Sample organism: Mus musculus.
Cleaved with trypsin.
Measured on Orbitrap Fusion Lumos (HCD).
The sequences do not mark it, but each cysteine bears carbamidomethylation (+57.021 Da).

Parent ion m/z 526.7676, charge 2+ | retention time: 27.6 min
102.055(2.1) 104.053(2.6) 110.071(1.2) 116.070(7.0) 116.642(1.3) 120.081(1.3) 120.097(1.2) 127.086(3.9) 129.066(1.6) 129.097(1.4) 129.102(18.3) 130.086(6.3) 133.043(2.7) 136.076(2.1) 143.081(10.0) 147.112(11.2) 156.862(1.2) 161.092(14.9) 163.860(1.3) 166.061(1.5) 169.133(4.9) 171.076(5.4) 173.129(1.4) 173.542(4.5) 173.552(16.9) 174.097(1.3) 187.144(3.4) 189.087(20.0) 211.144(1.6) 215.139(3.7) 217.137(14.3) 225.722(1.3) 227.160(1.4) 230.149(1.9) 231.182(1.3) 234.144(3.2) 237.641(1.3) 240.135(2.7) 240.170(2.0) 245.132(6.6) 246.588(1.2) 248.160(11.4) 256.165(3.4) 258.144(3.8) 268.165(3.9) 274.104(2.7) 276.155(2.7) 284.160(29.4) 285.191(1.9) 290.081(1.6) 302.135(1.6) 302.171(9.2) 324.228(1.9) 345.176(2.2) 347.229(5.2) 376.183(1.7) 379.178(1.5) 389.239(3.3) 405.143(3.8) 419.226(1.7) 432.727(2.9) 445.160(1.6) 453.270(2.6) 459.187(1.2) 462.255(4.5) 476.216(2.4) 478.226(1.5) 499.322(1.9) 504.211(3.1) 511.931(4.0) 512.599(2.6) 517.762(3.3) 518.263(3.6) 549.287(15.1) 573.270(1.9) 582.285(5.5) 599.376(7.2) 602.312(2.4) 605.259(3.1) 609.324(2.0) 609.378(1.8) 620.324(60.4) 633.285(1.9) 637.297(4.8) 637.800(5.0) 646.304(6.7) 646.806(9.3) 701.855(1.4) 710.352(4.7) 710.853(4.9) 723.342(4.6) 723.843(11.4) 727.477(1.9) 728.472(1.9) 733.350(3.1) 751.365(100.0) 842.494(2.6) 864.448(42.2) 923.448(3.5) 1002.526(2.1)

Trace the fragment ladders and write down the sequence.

Given a precursor m/z of 526.7676 and a charge of 2+, the neutral mass equals 1051.521 Da.

For the y series, read from the C-terminus and start from water plus a proton (19.018):
y1 147.112: +128.094 = K
y2 248.160: +101.048 = T
y3 347.229: +99.069 = V
y4 462.255: +115.026 = D
y5 549.287: +87.032 = S
y6 620.324: +71.037 = A
y7 751.365: +131.041 = M
y8 864.448: +113.083 = L/I
Whole peptide (MH+) minus the last y ion: 188.08 = a gap (could be G + M, or S + T, in either order)

For the b series, read from the N-terminus and start from a proton (1.007):
b2 189.087: +188.080 = a gap (could be G + M, or S + T, in either order)
b3 302.171: +113.084 = L/I

Together the steps give [gap 188.080]LMASDVTK, with each open stretch written as its mass. L stands for leucine or isoleucine, which have the same mass.

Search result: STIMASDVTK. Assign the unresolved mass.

188.080 Da is ST, whose residues add up to 188.080.
The whole peptide comes to 1051.522 Da, against 1051.521 measured.

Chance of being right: 0.99
Annotated peaks: 147.112 -> y1; 248.160 -> y2; 347.229 -> y3; 462.255 -> y4; 549.287 -> y5; 620.324 -> y6; 751.365 -> y7; 376.183 -> y7 2+; 864.448 -> y8; 432.727 -> y8 2+; 189.087 -> b2; 302.171 -> b3; 129.102 -> y1-H2O; 130.086 -> y1-NH3; 230.149 -> y2-H2O; 602.312 -> y6-H2O; 733.350 -> y7-H2O; 171.076 -> b2-H2O; 284.160 -> b3-H2O; 573.270 -> b6-H2O; 161.092 -> a2; 517.762 -> parent-H2O 2+; 187.144 -> internal-TI-CO; 215.139 -> internal-TI; 217.137 -> internal-IM-CO; 245.132 -> internal-IM; 274.104 -> internal-ASD; 302.135 -> internal-SDV; 405.143 -> internal-MASD; 104.053 -> imm. M; 518.263 -> parent-H2O 2+ isotope